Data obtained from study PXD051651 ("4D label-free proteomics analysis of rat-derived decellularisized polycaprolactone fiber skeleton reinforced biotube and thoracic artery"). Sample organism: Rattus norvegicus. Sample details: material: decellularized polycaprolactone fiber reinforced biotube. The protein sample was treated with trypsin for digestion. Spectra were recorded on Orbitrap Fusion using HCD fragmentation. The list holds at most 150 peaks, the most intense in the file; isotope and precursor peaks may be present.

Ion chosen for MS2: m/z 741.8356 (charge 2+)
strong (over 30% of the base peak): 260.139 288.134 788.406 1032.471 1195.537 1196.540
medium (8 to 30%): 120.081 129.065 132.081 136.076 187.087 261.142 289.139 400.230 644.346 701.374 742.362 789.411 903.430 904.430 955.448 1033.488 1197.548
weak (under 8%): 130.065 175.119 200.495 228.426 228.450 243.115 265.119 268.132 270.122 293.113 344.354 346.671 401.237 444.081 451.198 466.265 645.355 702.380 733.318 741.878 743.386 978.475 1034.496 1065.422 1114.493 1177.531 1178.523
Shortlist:
1. TWYEDSGPFPQR	very high, 99%
Chemical formula: C68H91N17O21
Precursor error: -0.6 ppm
Share of listed intensity explained: 77%
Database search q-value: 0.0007
Species: Rattus norvegicus
Observed mass: 1481.657 Da
Ions assigned: 175.119: y1, 400.230: y3, 644.346: y5, 701.374: y6, 788.406: y7, 903.430: y8, 1032.471: y9, 1195.537: y10, 288.134: b2, 451.198: b3, 1177.531: y10-H2O, 1178.523: y10-NH3, 270.122: b2-H2O, 1065.422: b9-H2O, 260.139: a2, 733.318: prec-NH3++, 265.119: int. YE-CO, 293.113: int. YE, 120.081: immonium F, 136.076: immonium Y, 261.142: a2 isotope, 289.139: b2 isotope, 401.237: y3 isotope, 645.355: y5 isotope, 702.380: y6 isotope, 789.411: y7 isotope, 904.430: y8 isotope, 1196.540: y10 isotope, 1197.548: y10 2nd isotope